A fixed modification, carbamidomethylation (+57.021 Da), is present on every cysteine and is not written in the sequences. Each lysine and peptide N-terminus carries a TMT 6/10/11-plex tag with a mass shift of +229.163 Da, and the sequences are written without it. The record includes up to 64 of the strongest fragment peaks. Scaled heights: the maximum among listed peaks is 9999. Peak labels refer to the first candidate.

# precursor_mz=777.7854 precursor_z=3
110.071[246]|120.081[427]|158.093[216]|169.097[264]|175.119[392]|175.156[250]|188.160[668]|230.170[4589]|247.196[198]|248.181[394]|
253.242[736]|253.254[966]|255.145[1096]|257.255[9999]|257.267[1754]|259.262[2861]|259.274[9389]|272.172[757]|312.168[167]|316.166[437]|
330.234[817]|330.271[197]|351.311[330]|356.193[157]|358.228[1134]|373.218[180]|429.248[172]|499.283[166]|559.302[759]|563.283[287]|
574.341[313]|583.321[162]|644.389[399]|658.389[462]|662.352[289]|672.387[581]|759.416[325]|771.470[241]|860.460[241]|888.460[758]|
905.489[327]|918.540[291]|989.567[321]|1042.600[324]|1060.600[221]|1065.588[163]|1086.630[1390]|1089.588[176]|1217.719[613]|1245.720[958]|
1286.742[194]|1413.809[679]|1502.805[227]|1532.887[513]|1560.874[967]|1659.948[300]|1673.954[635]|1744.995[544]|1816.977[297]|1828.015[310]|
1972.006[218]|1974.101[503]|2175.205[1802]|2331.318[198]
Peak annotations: [(175.119, "y1 +R"), (272.172, "y2 +P"), (373.218, "y3 +T"), (658.389, "y6 +ATL"), (771.470, "y7 +L"), (918.540, "y8 +F"), (989.567, "y9 +A"), (1086.630, "y10 +P"), (1659.948, "y13 +SEK"), (1974.101, "y17"), (358.228, "b1 +Q"), (559.302, "b4 +SGG"), (672.387, "b5 +I"), (759.416, "b6 +S"), (888.460, "b7 +E"), (1245.720, "b8 +K"), (1413.809, "b10 +PA"), (1560.874, "b11 +F"), (1673.954, "b12 +L"), (1744.995, "b13 +A"), (158.093, "y1-17"), (255.145, "y2-17"), (356.193, "y3-17"), (1828.015, "b14-18"), (330.234, "a1"), (644.389, "a5"), (860.460, "a7"), (1217.719, "a8"), (1532.887, "a11"), (316.166, "internal PAF"), (429.248, "internal PAFL"), (574.341, "internal SEK"), (120.081, "imm. F"), (230.170, "intact tag")]
Candidate: QSGGISEKPAFLATLTPR (prob. 0.99)
PTMs: only the fixed ones; Theoretical neutral mass: 2330.3364 Da; Error: -0.9 ppm; Bond coverage: 14 of 17; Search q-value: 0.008; Measured neutral mass: 2330.334 Da; Residues whose order the peaks leave open: S2-G4, T14-L15

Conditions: The sample was sourced from Mytilus galloprovincialis. Recorded for this sample: material: oocytes; multiplexed conditions: seawater control, DMSO 1.5 M, ethylene glycol 1.5 M, each cryoprotectant with flash freezing or monitored slow freezing; fraction: 8. The sample was digested using trypsin. The experiment used LTQ Orbitrap Elite as its mass spectrometer.